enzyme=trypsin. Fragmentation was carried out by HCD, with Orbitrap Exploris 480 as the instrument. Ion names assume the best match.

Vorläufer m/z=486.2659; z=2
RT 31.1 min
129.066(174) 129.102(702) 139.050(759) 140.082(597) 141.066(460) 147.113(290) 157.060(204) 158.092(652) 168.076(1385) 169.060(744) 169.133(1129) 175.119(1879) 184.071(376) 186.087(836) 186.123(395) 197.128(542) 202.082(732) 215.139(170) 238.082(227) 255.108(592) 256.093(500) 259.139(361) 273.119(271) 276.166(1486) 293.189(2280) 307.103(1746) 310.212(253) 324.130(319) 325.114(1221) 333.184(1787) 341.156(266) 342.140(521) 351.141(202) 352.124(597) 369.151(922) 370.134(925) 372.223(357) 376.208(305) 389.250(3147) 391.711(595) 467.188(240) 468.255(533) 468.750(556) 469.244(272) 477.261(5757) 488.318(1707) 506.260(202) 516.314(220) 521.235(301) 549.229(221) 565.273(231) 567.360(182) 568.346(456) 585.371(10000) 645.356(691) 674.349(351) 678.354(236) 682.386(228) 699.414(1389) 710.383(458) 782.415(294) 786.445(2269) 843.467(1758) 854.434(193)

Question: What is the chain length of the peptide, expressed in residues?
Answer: Residues: 9.

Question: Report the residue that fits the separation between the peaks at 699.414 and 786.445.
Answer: The match is serine (S): gap 87.031, residue mass 87.032.

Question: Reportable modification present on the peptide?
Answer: Negative.

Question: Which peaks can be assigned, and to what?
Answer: y1 175.119; y2 276.166; y3 389.250; y4 488.318; y5 585.371; y5++ 293.189; y6 699.414; y7 786.445; y8 843.467; b2 186.087; b3 273.119; y2-NH3 259.139; y3-NH3 372.223; y5-H2O 567.360; y5-NH3 568.346; y6-NH3 682.386; b2-H2O 168.076; b2-NH3 169.060; b3-H2O 255.108; b3-NH3 256.093; b4-H2O 369.151; b4-NH3 370.134; b5-NH3 467.188; b6-H2O 565.273; b7-H2O 678.354; a2 158.092; parent-H2O++ 477.261; internal PV-CO 169.133; internal SN-H2O 184.071; internal PV 197.128; internal SN 202.082; internal LT 215.139; internal PVL 310.212

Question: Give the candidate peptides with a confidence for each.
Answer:
  QGSNPVLTR	0.99

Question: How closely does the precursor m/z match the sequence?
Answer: Against the calculated m/z of 486.2671, the error is -2.4 ppm.